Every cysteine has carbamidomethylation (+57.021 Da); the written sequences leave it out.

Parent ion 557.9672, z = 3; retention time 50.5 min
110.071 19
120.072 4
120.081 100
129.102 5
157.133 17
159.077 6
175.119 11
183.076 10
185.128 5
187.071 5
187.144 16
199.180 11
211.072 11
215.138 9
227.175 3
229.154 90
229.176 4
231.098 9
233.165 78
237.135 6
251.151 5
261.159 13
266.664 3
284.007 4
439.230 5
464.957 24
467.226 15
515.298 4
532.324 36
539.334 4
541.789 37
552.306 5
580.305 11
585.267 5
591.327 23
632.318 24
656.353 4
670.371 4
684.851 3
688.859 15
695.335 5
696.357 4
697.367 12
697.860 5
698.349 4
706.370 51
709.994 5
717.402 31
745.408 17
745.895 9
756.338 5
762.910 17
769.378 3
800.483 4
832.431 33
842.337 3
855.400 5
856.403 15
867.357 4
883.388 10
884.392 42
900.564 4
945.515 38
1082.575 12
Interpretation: FLTEVHLDGQPFLR
How sure: 99%
Elemental formula: C78H118N20O21 | Calculated mass: 1670.8780 Da | Protein match: MHC class I polypeptide-related sequence A (MICA, Q29983) | Residues: 45-58 | Residues whose order the peaks leave open: T3-E4, G9-Q10, P11-L13
Marked peaks: 110.071 (Imm-H) | 120.081 (Imm-F) | 175.119 (y1) | 187.144 (internal LT-CO) | 215.138 (internal LT) | 231.098 (internal TE) | 233.165 (a2) | 237.135 (internal VH) | 251.151 (internal HL) | 261.159 (b2) | 266.664 (y4²⁺) | 467.226 (internal TEVH) | 515.298 (y4-NH3) | 532.324 (y4) | 541.789 (y9²⁺) | 591.327 (y10²⁺) | 697.367 (y12-H2O²⁺) | 697.860 (y12-NH3²⁺) | 706.370 (y12²⁺) | 717.402 (y6) | 762.910 (y13²⁺) | 832.431 (y7) | 945.515 (y8) | 1082.575 (y9)

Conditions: The sample material stems from Homo sapiens. Fragmentation by HCD.